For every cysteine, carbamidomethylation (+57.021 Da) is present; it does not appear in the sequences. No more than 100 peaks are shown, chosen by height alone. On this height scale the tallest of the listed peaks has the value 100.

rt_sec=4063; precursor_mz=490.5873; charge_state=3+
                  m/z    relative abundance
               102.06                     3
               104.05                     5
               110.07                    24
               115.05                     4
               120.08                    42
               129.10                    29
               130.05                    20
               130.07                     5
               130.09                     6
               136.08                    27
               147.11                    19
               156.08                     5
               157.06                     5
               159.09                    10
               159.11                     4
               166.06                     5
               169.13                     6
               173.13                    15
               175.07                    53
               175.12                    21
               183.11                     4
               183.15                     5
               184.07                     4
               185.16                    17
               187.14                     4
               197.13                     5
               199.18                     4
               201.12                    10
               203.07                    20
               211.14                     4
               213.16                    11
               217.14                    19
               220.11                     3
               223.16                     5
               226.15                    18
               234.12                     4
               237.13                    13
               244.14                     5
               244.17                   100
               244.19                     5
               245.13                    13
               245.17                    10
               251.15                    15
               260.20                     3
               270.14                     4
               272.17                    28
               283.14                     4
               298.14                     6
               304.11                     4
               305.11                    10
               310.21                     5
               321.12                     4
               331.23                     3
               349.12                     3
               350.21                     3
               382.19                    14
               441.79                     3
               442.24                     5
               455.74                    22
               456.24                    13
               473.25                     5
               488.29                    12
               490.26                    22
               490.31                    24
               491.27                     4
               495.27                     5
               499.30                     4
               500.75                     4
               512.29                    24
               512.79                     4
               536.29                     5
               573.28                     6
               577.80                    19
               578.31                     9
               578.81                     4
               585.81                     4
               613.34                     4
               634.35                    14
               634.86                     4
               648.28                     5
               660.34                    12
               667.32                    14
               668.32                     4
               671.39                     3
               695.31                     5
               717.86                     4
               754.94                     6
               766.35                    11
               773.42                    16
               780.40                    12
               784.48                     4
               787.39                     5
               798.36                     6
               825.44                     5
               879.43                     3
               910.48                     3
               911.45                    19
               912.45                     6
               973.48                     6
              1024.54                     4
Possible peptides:
- DSLMLHLGDMIPK | 0.99
Modified residues: none
Monoisotopic mass: 1468.7418 Da
Precursor mass error: -1.2 ppm
Bond coverage: 9 of 12
Protein match: Signal recognition particle 19 kDa protein (PSYICH_LOCUS12525, A0A9P0GEE2)
Protein positions: 118-130
Species: Psylliodes chrysocephalus
Precursor neutral mass: 1468.740 Da
Residues whose order the peaks leave open: D1-S2, G8-D9, M10-I11
Fragment matches: Imm-M (104.05), Imm-H (110.07), y1-H2O (129.10), y1-NH3 (130.09), y1 (147.11), a2 (175.07), b2 (203.07), y2-H2O (226.15), y2 (244.17), y2 iso1 (245.17), b3-H2O (298.14), int. MLH (382.19), y8²⁺ (455.74), y8²⁺ iso1 (456.24), y4 (488.29), int. LMLH (495.27), y9²⁺ (512.29), y9²⁺ iso1 (512.79), y10²⁺ (577.80), y10²⁺ iso1 (578.31), y10²⁺ iso2 (578.81), y11²⁺ (634.35), y6 (660.34), y7 (773.42), y8 (910.48)

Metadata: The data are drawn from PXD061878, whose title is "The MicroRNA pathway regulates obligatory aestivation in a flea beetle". Sample from Psylliodes chrysocephalus. Conditions of this sample: material: whole body, adult females (pool of 4). Digestion protease: trypsin. Mass spectrometer: Q Exactive. Fragmentation method: HCD.